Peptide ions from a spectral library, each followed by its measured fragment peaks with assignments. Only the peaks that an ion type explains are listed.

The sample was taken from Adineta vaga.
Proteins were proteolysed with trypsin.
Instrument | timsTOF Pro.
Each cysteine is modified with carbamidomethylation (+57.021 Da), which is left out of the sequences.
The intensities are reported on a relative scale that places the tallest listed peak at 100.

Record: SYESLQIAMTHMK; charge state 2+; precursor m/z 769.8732
223.108 12% a2+
251.104 12% b2+
278.153 9% y2+
329.183 7% internal SLQ
352.154 4% a3+
362.137 6% b3-H2O+
380.147 11% b3+
415.212 20% y3+
417.215 3% internal IAMT
449.169 26% b4-H2O+
467.182 21% b4+
516.262 34% y4+
536.782 3% y9++
552.268 12% a5+
562.253 20% b5-H2O+
580.260 18% b5+
629.290 3% y5-H2O+
644.826 9% y11++
647.298 39% y5+
690.301 10% b6-H2O+
700.328 4% y6-H2O+
708.319 12% b6+
718.337 100% y6+
803.391 5% b7-H2O+
821.408 16% b7+
831.423 59% y7+
892.438 5% b8+
941.468 5% y8-H2O+
942.460 21% y8-NH3+
959.481 83% y8+
1055.545 8% y9-NH3+
1072.561 28% y9+
1159.598 59% y10+
1270.636 12% y11-H2O+
1288.640 40% y11+
1538.735 46% precursor+
Assignment confidence: firm

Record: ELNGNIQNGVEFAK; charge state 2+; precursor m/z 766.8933
215.140 7% a2+
339.170 26% b3-H2O+
365.220 15% y3+
396.189 7% b4-H2O+
399.200 8% internal LNGN
476.251 13% y4-H2O+
494.263 31% y4+
510.232 19% b5-H2O+
511.215 29% b5-NH3+
528.243 18% b5+
613.328 7% a6+
623.310 31% b6-H2O+
624.304 26% b6-NH3+
641.329 19% b6+
645.824 9% y12++
650.351 50% y6+
746.391 7% y7-H2O+
747.365 8% y7-NH3+
752.367 13% b7-NH3+
764.394 72% y7+
874.448 9% y8-H2O+
875.427 53% y8-NH3+
892.455 100% y8+
1005.539 45% y9+
1102.565 8% y10-NH3+
1119.579 24% y10+
1176.603 32% y11+
1290.643 36% y12+
1386.704 8% y13-NH3+
1403.729 10% y13+
Assignment confidence: firm

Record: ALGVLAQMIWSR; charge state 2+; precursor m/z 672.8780
242.150 11% b3+
262.152 3% y2+
270.179 4% internal LGV
313.188 4% internal LAQ
313.223 14% a4+
331.141 1% internal AQM
341.219 15% b4+
383.263 2% internal LGVL
401.705 1% y6-H2O++
412.257 3% internal VLAQ
426.309 5% a5+
431.204 3% y3-NH3+
444.227 3% internal LAQM
448.232 20% y3+
454.304 5% b5+
497.345 2% a6+
502.770 3% y8++
525.340 3% b6+
561.315 19% y4+
653.393 2% b7+
663.871 2% precursor-H2O++
692.354 35% y5+
784.441 3% b8+
820.412 55% y6+
874.425 6% y7-NH3+
891.450 100% y7+
987.502 4% y8-NH3+
1004.534 92% y8+
1103.603 7% y9+
1143.597 1% y10-NH3+
1160.624 36% y10+
1273.710 2% y11+
Assignment confidence: firm

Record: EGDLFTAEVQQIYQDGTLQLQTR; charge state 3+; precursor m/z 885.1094
276.167 11% y2+
387.189 11% internal DGTL
397.170 10% b4-H2O+
404.226 34% y3+
407.159 13% internal YQD
517.311 59% y4+
534.256 17% a5+
544.240 21% b5-H2O+
562.251 36% b5+
645.370 100% y5+
663.297 25% b6+
716.327 24% b7-H2O+
734.339 26% b7+
758.453 65% y6+
782.405 9% y13++
845.369 30% b8-H2O+
859.501 24% y7+
863.381 52% b8+
916.520 90% y8+
944.443 16% b9-H2O+
962.445 48% b9+
1013.542 9% y9-H2O+
1014.530 11% y9-NH3+
1031.548 95% y9+
1072.499 9% b10-H2O+
1090.500 39% b10+
1141.599 19% y10-H2O+
1159.608 94% y10+
1218.565 69% b11+
1304.650 50% y11-H2O+
1313.634 26% b12-H2O+
1322.672 100% y11+
1331.651 10% b12+
1417.734 14% y12-H2O+
1435.757 14% y12+
2074.050 12% y18-H2O+
Assignment confidence: firm

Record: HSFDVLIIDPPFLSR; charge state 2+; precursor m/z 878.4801
487.196 6% b4+
558.266 3% a5+
586.263 10% b5+
699.345 13% b6+
716.408 57% y6+
784.434 2% a7+
812.428 10% b7+
831.436 12% y7+
925.517 7% b8+
944.524 6% y8+
1040.542 20% b9+
1057.606 6% y9+
1170.687 5% y10+
1514.821 7% y13-NH3+
1531.849 3% y13+
1755.946 100% precursor+
Assignment confidence: firm